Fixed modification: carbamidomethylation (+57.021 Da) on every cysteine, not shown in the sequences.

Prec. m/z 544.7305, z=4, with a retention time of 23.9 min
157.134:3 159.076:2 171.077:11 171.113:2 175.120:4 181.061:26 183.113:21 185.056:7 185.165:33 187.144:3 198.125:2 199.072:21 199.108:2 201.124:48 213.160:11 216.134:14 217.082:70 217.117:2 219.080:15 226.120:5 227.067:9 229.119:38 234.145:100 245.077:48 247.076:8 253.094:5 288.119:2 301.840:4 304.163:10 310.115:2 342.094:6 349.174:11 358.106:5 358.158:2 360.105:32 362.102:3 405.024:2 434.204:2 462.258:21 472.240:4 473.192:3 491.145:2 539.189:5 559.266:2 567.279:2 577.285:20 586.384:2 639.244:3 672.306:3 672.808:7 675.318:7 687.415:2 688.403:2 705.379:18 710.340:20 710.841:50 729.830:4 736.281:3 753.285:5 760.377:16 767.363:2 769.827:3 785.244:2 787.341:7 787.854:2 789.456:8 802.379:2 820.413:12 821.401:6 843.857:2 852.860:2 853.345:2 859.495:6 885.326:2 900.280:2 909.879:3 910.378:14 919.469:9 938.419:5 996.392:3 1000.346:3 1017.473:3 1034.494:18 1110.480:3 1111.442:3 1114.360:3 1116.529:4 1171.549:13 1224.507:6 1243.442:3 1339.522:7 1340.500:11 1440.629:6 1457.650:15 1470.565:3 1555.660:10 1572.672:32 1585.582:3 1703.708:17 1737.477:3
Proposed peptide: IDEDMDNGDHDVDKDLDSK
Certainty: very high
Molecular formula: C86H134N24O40S
Intensity explained: 60%
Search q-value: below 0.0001
Protein's organism: Sordaria macrospora
Measured neutral mass: 2174.893 Da
Order taken from the database: I1-D2, G8-D9, S18-K19
Fragment annotation: 234.15 (y2 +SK); 349.17 (y3 +D); 462.26 (y4 +L); 577.29 (y5 +D); 705.38 (y6 +K); 820.41 (y7 +D); 919.47 (y8 +V); 1034.49 (y9 +D); 1171.55 (y10 +H); 672.31 (y12++ +GD); 1457.65 (y13 +N); 1572.67 (y14 +D); 1703.71 (y15 +M); 909.88 (y16++ +D); 229.12 (b2 +ID); 358.16 (b3 +E); 473.19 (b4 +D); 736.28 (b13++); 216.13 (y2-H2O); 217.12 (y2-NH3); 559.27 (y5-H2O); 802.38 (y7-H2O); 1017.47 (y9-NH3); 1440.63 (y13-NH3); 1555.66 (y14-NH3); 843.86 (y15-NH3++); 201.12 (a2); 217.08 (internal DE-CO); 219.08 (internal DM-CO); 227.07 (internal DE-H2O); 245.08 (internal DE); 247.08 (internal DM); 253.09 (internal DH); 310.12 (internal GDH); 342.09 (internal DED-H2O); 360.11 (internal DED); 362.10 (internal DMD); 472.24 (internal DKDL); 491.15 (internal DEDM)

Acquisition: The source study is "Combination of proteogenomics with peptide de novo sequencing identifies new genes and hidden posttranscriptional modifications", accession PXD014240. Sample from Sordaria macrospora. Sample conditions: strain: R19027 (wild type); genotype: wild type; genome: PRJNA391581; material: mycelium; time: 7 days; medium: BMM liquid medium; method: trypsin digestion, pH 8. Digested with trypsin.